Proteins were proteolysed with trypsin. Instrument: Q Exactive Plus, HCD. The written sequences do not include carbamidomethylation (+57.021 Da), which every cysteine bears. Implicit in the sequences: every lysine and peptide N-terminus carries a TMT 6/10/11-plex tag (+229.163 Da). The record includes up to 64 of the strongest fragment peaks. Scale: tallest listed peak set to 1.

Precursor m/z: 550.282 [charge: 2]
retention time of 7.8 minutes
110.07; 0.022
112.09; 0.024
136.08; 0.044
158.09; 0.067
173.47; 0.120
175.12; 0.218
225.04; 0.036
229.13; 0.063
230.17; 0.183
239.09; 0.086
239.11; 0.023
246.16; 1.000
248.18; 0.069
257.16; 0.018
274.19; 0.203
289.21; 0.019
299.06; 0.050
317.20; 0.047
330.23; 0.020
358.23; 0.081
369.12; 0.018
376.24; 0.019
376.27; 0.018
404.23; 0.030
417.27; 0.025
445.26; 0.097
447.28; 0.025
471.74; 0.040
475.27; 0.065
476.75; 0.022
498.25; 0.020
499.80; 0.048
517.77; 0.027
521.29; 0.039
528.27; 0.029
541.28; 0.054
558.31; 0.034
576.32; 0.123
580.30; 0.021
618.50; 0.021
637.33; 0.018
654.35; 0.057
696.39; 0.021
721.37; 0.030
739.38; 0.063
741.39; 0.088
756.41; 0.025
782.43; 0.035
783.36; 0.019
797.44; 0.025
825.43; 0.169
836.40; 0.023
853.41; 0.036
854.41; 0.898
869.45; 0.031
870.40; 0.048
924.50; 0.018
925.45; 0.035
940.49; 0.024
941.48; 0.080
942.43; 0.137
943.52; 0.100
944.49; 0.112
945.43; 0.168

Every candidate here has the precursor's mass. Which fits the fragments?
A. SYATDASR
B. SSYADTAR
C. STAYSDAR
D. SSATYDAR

Answer: D
The b and y ions that match come to 4 for A, 7 for B, 7 for C and 10 for D.

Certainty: 99%
Peak identities:
246.16 y2+
854.41 b6+
175.12 y1+
230.17 cleaved tag
576.32 b4+
158.09 y1-NH3+
475.27 b3+
739.38 b5+
229.13 y2-NH3+
541.28 precursor-H2O++
317.20 b1+
136.08 imm Y
925.45 b7+
558.31 b4-H2O+
404.23 b2+
721.37 b5-H2O+
447.28 a3+
112.09 imm R-NH3
836.40 b6-H2O+
376.24 a2+
289.21 a1+
783.36 y7+